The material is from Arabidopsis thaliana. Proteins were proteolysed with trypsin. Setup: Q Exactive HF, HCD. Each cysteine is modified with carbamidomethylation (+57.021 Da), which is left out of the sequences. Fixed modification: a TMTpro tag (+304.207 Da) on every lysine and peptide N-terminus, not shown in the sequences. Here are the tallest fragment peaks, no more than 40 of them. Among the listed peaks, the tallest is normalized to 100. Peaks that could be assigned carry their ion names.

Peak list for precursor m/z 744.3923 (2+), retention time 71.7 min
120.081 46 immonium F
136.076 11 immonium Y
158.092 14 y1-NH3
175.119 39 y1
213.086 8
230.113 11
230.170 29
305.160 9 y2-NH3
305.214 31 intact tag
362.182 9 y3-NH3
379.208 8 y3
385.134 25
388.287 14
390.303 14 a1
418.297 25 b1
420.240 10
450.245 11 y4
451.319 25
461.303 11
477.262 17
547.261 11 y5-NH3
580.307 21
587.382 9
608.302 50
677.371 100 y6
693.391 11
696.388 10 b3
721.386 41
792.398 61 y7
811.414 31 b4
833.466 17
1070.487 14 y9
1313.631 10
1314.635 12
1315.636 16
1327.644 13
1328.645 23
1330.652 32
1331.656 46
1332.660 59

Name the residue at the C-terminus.
Arginine (R).

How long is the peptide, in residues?
10 residues.

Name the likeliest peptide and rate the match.
1. LYDDLNAGFR, 99%